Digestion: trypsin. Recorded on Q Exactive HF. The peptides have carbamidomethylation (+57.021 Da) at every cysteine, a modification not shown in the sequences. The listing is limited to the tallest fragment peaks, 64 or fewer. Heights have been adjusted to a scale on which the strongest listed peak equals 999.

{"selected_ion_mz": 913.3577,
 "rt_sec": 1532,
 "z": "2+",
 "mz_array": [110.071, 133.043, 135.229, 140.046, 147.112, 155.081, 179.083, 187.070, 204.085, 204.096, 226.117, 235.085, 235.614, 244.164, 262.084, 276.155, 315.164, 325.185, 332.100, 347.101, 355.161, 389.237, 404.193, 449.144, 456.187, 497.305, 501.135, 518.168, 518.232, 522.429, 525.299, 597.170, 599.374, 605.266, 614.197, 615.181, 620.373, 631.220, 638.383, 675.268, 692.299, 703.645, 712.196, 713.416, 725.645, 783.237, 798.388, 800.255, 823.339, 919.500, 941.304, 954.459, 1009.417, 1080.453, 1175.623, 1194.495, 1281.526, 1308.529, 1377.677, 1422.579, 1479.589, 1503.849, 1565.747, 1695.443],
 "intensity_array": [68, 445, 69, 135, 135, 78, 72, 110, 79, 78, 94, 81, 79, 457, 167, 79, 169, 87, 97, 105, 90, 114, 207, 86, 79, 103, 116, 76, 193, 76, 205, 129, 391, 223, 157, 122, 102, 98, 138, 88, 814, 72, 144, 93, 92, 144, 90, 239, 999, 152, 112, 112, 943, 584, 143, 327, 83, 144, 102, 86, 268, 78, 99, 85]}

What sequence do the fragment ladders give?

The precursor m/z of 913.3577 at charge 2+ translates to a neutral mass of 1824.701 Da.

y series, read from the C-terminus, starting from water plus a proton (19.018):
y1 147.112: +128.094 = K
y2 244.164: +97.052 = P
y3 404.193: +160.029 = C(+57.02)
y4 518.232: +114.039 = N
y5 605.266: +87.034 = S
y6 692.299: +87.033 = S
y7 823.339: +131.040 = M
y8 1009.417: +186.078 = W
y9 1080.453: +71.036 = A
y10 1194.495: +114.042 = N
y11 1308.529: +114.034 = N
y12 1422.579: +114.050 = N
y13 1479.589: +57.010 = G
Delta mass, final y ion to intact peptide (MH+): 346.12 = a gap that may be C(+57.02) + W (this step gives no order)

b-ion ladder, read starting at the N-terminus, from a single proton (1.007):
b? 187.070: +186.063 = a gap that may be W, or A + D, or E + G (this step gives no order)
b? 347.101: +160.031 = C(+57.02)
b? 518.168: +171.067 = a gap that may be G + N (this step gives no order)

Sequence with mass gaps: {186.063}CGNNNAWMSSNCPK.

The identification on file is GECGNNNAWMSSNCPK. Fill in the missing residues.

186.063: GE, 186.064 by calculation
Calculated mass 1824.698 Da; observed 1824.701 Da.

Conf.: confident
Assignments: 133.043 is immonium C(cam), 147.112 is y1, 187.070 is b2, 244.164 is y2, 332.100 is internal-CGN, 347.101 is b3, 404.193 is y3, 449.144 is internal-SSNC, 501.135 is b5-NH3, 518.168 is b5, 518.232 is y4, 605.266 is y5, 614.197 is b6-H2O, 615.181 is b6-NH3, 675.268 is y6-NH3, 692.299 is y6, 800.255 is b8-NH3, 823.339 is y7, 1009.417 is y8, 1080.453 is y9, 1194.495 is y10, 1308.529 is y11, 1422.579 is y12, 1479.589 is y13